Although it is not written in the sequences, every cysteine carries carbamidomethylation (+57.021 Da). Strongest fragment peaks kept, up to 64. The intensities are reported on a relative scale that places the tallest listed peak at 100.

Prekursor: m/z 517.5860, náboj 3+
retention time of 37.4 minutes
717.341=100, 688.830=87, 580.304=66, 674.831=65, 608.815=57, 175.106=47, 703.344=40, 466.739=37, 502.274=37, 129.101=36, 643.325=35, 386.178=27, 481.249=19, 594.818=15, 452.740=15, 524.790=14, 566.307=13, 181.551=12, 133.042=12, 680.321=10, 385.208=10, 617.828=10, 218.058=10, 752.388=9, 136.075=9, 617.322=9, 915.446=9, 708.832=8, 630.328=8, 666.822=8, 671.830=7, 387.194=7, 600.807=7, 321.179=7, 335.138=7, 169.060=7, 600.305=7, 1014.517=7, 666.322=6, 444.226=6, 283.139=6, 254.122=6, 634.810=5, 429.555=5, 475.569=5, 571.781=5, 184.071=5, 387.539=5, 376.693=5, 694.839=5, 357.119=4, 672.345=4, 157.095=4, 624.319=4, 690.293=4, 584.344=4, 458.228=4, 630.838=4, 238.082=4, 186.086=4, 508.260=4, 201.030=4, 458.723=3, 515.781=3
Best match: NRDVRQYVQGCGV
P(correct): 99%
Modifications: only the fixed ones; Mass error: -3.7 ppm; Share of listed intensity explained: 53%; Backbone bonds with an ion: 8 of 12; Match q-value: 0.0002; Protein: Lysozyme C (LYZ, P61626); Protein positions: 136-148; Species: Homo sapiens; Neutral mass: 1549.736 Da; Residues whose order the peaks leave open: N1-D3, V4-R5, V8-Q9
Assignments: 136.075 (Y immonium), 175.106 (y2), 186.086 (internal QG), 218.058 (internal GC), 321.179 (b5++), 335.138 (y3), 376.693 (b6-NH3++), 385.208 (b6++), 386.178 (b3), 458.228 (b7-NH3++), 466.739 (b7++), 580.304 (b9++), 600.305 (b10-NH3++), 600.807 (b10-NH3++ isotope), 608.815 (b10++), 624.319 (b5-NH3), 680.321 (b11-NH3++), 688.830 (b11++), 708.832 (b12-NH3++), 717.341 (b12++), 752.388 (b6-NH3), 915.446 (b7-NH3), 1014.517 (b8-NH3)

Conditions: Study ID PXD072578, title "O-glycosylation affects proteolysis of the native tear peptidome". Derived from Homo sapiens. Endogenous (native) tear fluid peptides were profiled to characterise circulating O-glycopeptides and how O-glycan proximity affects proteolytic cleavage. Tear fluid from two individual donors and one pooled sample was analysed label-free without enzymatic digestion. The sample: material: tear fluid; extract: endogenous peptides (10 kDa filtrate). There was no protease digestion in this experiment. Mass spectrometer Orbitrap Eclipse, fragmentation HCD.